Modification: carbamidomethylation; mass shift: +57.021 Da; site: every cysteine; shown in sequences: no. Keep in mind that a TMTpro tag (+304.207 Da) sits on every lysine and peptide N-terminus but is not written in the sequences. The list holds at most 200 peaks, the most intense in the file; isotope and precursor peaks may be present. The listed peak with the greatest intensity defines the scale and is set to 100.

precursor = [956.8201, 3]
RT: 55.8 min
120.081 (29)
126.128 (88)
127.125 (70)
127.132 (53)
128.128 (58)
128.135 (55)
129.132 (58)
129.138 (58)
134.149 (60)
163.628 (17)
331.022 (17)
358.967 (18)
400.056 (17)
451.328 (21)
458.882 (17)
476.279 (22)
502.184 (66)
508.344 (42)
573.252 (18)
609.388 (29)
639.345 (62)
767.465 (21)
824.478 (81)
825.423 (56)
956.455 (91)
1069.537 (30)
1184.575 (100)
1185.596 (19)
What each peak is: y1 +K = 451.328 | y2 +G = 508.344 | y3 +T = 609.388 | y5 +GT = 767.465 | y6 +G = 824.478 | b2 +GN = 476.279 | b3 +Y = 639.345 | b4 +W = 825.423 | b6 +ML = 1069.537 | b7 +D = 1184.575 | imm(F) = 120.081 | reporter = 126.128 | reporter = 127.125 | reporter = 127.132 | reporter = 128.128 | reporter = 128.135 | reporter = 129.132 | reporter = 129.138 | reporter = 134.149
Interpretation: GNYWMLDPSSDDVFIGGTTGK
Chance of being right: 99%
Modifications: only the fixed ones; Precursor mass error: +3.1 ppm; Explained intensity: 78%; Backbone bonds with an ion: 10 of 20

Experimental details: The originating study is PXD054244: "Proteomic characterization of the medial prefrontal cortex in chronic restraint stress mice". Material from Mus musculus was analysed. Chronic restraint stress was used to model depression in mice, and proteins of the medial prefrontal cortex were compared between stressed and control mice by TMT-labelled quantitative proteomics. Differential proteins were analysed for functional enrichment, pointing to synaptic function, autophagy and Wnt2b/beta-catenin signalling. Sample details: material: medial prefrontal cortex. Digested with trypsin. Instrument of acquisition: Orbitrap Fusion Lumos.